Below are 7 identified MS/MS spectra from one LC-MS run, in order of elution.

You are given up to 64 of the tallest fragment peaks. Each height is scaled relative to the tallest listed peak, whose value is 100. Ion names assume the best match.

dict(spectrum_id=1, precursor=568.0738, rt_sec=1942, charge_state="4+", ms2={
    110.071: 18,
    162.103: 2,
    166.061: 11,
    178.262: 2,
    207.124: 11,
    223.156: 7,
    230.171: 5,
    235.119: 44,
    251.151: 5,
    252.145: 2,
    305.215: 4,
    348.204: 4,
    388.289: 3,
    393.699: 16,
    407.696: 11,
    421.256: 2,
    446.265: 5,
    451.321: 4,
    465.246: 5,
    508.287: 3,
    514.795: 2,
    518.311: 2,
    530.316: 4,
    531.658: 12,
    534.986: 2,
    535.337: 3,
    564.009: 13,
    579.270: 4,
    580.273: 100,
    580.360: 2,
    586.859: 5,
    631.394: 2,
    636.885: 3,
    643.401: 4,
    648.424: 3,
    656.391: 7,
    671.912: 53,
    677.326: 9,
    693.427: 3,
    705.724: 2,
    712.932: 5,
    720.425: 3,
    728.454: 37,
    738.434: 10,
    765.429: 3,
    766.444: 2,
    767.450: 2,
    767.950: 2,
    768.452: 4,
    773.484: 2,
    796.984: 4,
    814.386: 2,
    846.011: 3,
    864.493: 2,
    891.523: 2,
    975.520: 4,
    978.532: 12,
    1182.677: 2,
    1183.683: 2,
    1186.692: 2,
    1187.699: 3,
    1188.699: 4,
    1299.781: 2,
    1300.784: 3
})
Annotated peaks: 451.321 = y(1) +K(tmtpro), 580.360 = y(2) +E, 738.434 = y(4) +GT, 530.316 = y(6)^2 +HR(me2), 586.859 = y(7)^2 +L, 643.401 = y(8)^2 +L, 671.912 = y(9)^2 +G, 728.454 = y(10)^2 +I, 796.984 = y(11)^2 +H, 531.658 = y(11)^3, 564.009 = y(12)^3 +P, 465.246 = b(1) +(tmtpro)-C(cam), 580.273 = b(2) +D, 677.326 = b(3) +P, 814.386 = b(4) +H, 407.696 = b(4)^2, 720.425 = y(4)-H2O, 207.124 = PH-CO internal, 223.156 = HI-CO internal, 235.119 = PH internal, 251.151 = HI internal, 348.204 = PHI internal, 421.256 = HIGL internal, 518.311 = PHIGL internal, 631.394 = PHIGLL internal, 110.071 = imm(H), 305.215 = whole tag
Call: (tmtpro)-C(cam)DPHIGLLHR(me2)GTEK(tmtpro) 90%
Calculated monoisotopic mass: 2268.2658 Da
Backbone bonds with an ion: 11 of 13
Protein's organism: Mus musculus

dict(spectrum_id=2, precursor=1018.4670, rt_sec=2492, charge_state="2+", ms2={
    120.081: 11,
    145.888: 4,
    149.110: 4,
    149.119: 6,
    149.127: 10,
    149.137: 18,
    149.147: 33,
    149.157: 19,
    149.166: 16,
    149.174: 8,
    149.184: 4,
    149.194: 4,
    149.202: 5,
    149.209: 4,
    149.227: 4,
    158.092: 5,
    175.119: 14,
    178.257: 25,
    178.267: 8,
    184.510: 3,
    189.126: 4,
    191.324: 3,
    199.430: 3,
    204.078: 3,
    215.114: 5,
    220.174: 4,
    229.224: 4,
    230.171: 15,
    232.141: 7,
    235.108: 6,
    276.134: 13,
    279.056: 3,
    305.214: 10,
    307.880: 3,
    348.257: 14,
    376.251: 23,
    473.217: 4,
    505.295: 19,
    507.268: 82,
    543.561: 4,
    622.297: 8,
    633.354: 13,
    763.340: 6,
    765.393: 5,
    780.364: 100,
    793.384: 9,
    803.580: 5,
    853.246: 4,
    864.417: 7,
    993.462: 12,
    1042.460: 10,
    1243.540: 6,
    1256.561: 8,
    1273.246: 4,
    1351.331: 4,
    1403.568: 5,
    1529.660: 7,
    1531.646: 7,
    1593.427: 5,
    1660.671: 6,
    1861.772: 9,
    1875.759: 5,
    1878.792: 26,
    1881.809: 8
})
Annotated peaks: 175.119 = y(1) +R, 232.141 = y(2) +G, 507.268 = y(4) +FQ, 622.297 = y(5) +D, 780.364 = y(7) +GT, 1042.460 = y(9) +FD, 376.251 = b(1) +(tmtpro)-A, 505.295 = b(2) +E, 633.354 = b(3) +Q, 793.384 = b(4) +C(cam), 864.417 = b(5) +A, 993.462 = b(6) +E, 158.092 = y(1)-NH3, 215.114 = y(2)-NH3, 763.340 = y(7)-NH3, 348.257 = a(1), 765.393 = a(4), 276.134 = FQ internal, 120.081 = imm(F), 305.214 = whole tag
Call: (tmtpro)-AEQC(cam)AEFDGTDFQGR as its M+1 isotope 99%
Calculated monoisotopic mass: 2033.9074 Da
Backbone bonds with an ion: 11 of 14
Protein's organism: Mus musculus

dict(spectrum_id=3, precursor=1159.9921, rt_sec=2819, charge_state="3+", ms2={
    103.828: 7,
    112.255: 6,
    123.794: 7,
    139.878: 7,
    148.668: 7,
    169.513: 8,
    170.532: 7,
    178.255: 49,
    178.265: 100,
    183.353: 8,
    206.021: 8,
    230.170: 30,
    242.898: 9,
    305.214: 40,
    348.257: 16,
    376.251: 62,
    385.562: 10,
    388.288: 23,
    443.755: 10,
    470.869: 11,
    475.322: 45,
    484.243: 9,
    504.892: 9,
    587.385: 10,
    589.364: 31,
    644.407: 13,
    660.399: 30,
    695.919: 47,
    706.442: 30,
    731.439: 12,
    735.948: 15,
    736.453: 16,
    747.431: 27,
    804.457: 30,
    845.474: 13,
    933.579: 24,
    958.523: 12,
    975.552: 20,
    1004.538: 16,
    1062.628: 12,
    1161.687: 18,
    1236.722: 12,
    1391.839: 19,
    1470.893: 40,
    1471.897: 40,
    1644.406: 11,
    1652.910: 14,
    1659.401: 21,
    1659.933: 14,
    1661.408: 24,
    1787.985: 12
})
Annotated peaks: 706.442 = y(4), 933.579 = y(6) +AR, 1062.628 = y(7) +E, 1161.687 = y(8) +V, 1470.893 = y(11) +PVL, 735.948 = y(11)^2, 376.251 = b(1) +(tmtpro)-A, 475.322 = b(2) +V, 589.364 = b(3) +N, 660.399 = b(4) +A, 747.431 = b(5) +S, 804.457 = b(6) +G, 958.523 = b(8) +PG, 695.919 = b(9)^2 +K(tmtpro), 845.474 = b(12)^2 +PSD, 348.257 = a(1), 587.385 = PGK(tmtpro) internal, 644.407 = GPGK(tmtpro) internal, 305.214 = whole tag, 736.453 = y(11)^2 isotope, 1471.897 = y(11) isotope
Call: (tmtpro)-AVNASGPGK(tmtpro)PSDTSEPVLVEARPGTK(tmtpro) as its M+1 isotope 99%
Calculated monoisotopic mass: 3475.9456 Da
Backbone bonds with an ion: 14 of 25
Protein's organism: Mus musculus

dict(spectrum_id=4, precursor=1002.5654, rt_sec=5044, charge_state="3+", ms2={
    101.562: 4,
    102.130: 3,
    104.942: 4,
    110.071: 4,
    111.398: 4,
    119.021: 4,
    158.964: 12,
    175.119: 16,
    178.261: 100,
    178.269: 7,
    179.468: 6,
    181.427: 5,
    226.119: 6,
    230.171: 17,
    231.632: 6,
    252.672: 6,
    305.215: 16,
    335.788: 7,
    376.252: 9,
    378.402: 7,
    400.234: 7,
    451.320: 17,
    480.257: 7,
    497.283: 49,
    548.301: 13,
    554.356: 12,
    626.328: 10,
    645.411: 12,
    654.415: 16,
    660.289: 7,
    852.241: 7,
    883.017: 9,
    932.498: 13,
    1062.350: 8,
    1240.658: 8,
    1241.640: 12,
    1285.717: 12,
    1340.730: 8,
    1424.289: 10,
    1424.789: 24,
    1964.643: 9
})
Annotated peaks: 175.119 = y(1) +R, 400.234 = y(3) +PQ, 497.283 = y(4) +P, 626.328 = y(5) +E, 1240.658 = y(11), 376.252 = b(1) +(tmtpro)-A, 548.301 = b(3) +GD, 932.498 = b(7), 883.017 = b(12)^2, 480.257 = y(4)-NH3, 305.215 = whole tag
Call: (tmtpro)-AGDLGVDLTSK(tmtpro)VSVISVEEPPQR as its M+1 isotope 90%
Calculated monoisotopic mass: 3003.6738 Da
Backbone bonds with an ion: 8 of 22
Protein's organism: Mus musculus

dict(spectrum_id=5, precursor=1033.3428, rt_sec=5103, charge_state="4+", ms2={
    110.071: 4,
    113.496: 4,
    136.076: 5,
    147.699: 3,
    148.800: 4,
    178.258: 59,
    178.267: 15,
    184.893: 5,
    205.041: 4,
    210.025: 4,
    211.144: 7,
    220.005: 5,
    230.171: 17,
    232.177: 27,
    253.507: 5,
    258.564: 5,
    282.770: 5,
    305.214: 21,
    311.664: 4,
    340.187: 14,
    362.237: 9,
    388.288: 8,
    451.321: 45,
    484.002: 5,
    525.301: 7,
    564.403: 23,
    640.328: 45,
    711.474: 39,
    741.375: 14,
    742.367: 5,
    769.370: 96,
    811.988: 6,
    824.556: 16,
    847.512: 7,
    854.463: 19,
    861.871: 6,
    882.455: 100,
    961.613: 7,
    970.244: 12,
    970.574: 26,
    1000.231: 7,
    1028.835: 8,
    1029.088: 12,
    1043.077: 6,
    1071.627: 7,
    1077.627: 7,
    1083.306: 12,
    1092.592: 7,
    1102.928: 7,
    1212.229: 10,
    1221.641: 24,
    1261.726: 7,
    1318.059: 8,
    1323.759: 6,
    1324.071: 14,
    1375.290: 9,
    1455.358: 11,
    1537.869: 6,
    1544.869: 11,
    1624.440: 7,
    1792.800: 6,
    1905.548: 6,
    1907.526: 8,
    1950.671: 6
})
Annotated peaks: 451.321 = y(1) +K(tmtpro), 564.403 = y(2) +L, 711.474 = y(3) +F, 824.556 = y(4) +L, 961.613 = y(5) +H, 1261.726 = y(8) +EGN, 847.512 = y(9)^2 +K(tmtpro), 970.244 = y(17)^3, 1624.440 = y(20)^2 +PLE, 1083.306 = y(20)^3, 362.237 = b(1) +(tmtpro)-G, 525.301 = b(2) +Y, 640.328 = b(3) +D, 769.370 = b(4) +E, 882.455 = b(5) +I, 1092.592 = b(7) +PL, 1221.641 = b(8) +E, 741.375 = a(4), 854.463 = a(5), 1028.835 = precursor-NH3^4, 211.144 = IP internal, 340.187 = EIP internal, 110.071 = imm(H), 136.076 = imm(Y), 305.214 = whole tag, 970.574 = y(17)^3 isotope, 1029.088 = precursor-NH3^4 isotope
Call: (tmtpro)-GYDEIPLEPNDK(tmtpro)TEILK(tmtpro)EGNHLFLK(tmtpro) as its M+1 isotope 95%; or (tmtpro)-GYDEIPLEPN(deam)DK(tmtpro)TEILK(tmtpro)EGNHLFLK(tmtpro) 5%
Calculated monoisotopic mass: 4128.3253 Da
Backbone bonds with an ion: 14 of 24
Protein's organism: Mus musculus

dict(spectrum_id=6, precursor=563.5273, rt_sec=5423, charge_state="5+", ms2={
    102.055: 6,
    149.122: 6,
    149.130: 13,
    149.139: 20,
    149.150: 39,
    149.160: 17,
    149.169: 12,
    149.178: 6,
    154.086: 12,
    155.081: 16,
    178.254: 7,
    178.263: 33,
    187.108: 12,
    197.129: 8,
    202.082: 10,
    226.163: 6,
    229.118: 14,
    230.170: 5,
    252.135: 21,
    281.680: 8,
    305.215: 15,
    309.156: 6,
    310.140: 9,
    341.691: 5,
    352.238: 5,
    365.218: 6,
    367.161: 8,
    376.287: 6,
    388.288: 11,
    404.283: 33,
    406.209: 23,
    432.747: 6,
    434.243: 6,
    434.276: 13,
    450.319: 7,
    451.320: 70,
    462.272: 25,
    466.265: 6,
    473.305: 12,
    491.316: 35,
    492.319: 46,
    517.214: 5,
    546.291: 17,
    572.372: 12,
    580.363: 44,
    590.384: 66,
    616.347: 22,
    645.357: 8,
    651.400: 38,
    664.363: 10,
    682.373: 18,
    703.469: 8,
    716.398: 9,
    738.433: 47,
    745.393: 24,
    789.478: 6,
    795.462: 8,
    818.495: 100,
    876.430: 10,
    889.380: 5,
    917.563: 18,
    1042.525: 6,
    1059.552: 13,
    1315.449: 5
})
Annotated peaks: 451.320 = y(1) +K(tmtpro), 226.163 = y(1)^2, 580.363 = y(2) +E, 651.400 = y(3) +A, 738.433 = y(4) +S, 404.283 = b(1) +(tmtpro)-V, 491.316 = b(2) +S, 590.384 = b(3) +V, 703.469 = b(4) +L, 818.495 = b(5) +D, 917.563 = b(6) +V, 281.680 = y(2)-H2O^2, 473.305 = b(2)-H2O, 572.372 = b(3)-H2O, 376.287 = a(1), 155.081 = PG internal, 187.108 = SV internal, 197.129 = VP internal, 202.082 = SN internal, 229.118 = LD internal, 252.135 = PGP internal, 309.156 = GPPG internal, 365.218 = PGPI internal, 406.209 = PGPPG internal, 462.272 = PPGPI internal, 102.055 = imm(E), 305.215 = whole tag
Call: (tmtpro)-VSVLDVPGPPGPIEISNVSAEK(tmtpro) as its M+1 isotope 90%
Calculated monoisotopic mass: 2811.5879 Da
Backbone bonds with an ion: 10 of 21
Protein's organism: Mus musculus

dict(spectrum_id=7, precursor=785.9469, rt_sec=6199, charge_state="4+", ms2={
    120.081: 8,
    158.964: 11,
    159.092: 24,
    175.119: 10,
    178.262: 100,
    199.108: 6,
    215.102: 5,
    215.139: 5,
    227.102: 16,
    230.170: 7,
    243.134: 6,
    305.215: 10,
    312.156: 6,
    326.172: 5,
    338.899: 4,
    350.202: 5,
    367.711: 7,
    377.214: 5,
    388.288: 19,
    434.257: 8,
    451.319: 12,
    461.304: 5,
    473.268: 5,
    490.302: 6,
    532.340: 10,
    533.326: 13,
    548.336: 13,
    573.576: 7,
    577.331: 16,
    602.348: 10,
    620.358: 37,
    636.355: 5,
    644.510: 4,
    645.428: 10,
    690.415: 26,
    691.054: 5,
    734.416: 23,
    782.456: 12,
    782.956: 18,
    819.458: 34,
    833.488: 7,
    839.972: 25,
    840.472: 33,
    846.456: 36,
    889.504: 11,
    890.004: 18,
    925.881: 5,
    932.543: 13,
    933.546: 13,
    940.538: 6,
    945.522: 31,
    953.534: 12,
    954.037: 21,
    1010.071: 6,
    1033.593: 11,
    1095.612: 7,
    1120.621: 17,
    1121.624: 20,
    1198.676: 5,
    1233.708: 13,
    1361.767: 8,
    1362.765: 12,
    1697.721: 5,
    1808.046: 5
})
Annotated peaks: 175.119 = y(1) +R, 377.214 = y(3) +TT, 490.302 = y(4) +I, 577.331 = y(5) +S, 690.415 = y(6) +L, 819.458 = y(7) +E, 932.543 = y(8) +I, 1033.593 = y(9) +T, 1120.621 = y(10) +S, 1233.708 = y(11) +L, 1361.767 = y(12) +Q, 840.472 = y(19)^3, 434.257 = b(1) +(tmtpro)-E, 533.326 = b(2) +V, 620.358 = b(3) +S, 846.456 = b(5) +PE, 945.522 = b(6) +V, 782.456 = b(8)^2 +WK(tmtpro), 839.972 = b(9)^2 +D, 889.504 = b(10)^2 +V, 953.534 = b(11)^2 +Q, 1010.071 = b(12)^2 +L, 473.268 = y(4)-NH3, 602.348 = b(3)-H2O, 1095.612 = b(14)-NH3^2, 199.108 = PE-CO internal, 215.102 = DV internal, 215.139 = TI internal, 227.102 = PE internal, 243.134 = IE internal, 326.172 = PEV internal, 548.336 = K(tmtpro)D internal, 734.416 = WK(tmtpro)D internal, 833.488 = VWK(tmtpro)D internal, 159.092 = imm(W), 305.215 = whole tag, 782.956 = b(8)^2 isotope, 890.004 = b(10)^2 isotope, 933.546 = y(8) isotope, 954.037 = b(11)^2 isotope, 1121.624 = y(10) isotope, 1362.765 = y(12) isotope
Call: (tmtpro)-EVSPEVWK(tmtpro)DVQLSTIELSITTR as its M+2 isotope 99%
Calculated monoisotopic mass: 3137.7469 Da
Backbone bonds with an ion: 18 of 21
Protein's organism: Mus musculus

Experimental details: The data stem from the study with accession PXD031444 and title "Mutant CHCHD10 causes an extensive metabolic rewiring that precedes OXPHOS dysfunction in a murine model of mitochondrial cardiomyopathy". Species: Mus musculus. The sample: material: heart. The proteins were cleaved with trypsin. Fragment spectra were generated by HCD and measured on Orbitrap Fusion Lumos.